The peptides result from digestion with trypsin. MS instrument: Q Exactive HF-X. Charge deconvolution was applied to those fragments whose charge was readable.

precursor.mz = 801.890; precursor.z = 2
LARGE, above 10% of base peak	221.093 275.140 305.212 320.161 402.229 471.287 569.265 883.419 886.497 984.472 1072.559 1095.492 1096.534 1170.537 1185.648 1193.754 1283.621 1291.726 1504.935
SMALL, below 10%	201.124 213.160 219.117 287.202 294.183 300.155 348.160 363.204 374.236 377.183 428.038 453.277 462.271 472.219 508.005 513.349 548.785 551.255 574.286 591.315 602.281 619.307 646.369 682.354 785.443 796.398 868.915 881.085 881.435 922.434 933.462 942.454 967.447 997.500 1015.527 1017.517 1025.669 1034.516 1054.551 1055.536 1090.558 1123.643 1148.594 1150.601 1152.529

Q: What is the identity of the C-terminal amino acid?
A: K, lysine.

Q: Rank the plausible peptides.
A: GYVLGETSNLPS[Phospho]PGK[Label:2H(4)] [very high]

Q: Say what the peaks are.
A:
mz,ion
471.29,y5-98
320.16,b3
221.09,b2
1170.54,y11
1072.56,y11-98
569.27,y5
984.47,y9
1185.65,y12-98
886.50,y9-98
1283.62,y12
883.42,y8
305.21,y3
1095.49,y10-18
785.44,y8-98
1015.53,y10-98
796.40,y7
1152.53,y11-18
213.16,internal VL
682.35,y6
1034.52,b10
967.45,y9-17
551.26,y5-18
287.20,y3-18
300.16,internal LGE
619.31,b6
591.32,a6
374.24,y4-98

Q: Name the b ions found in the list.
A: b2, b3, b6 and b10.

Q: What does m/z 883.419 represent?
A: For m/z 883.419, the assignment is y8: the last 8 residues (SNLPSPGK), charge 1+.

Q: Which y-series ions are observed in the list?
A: y3, y5, y6, y7, y8, y9, y11 and y12.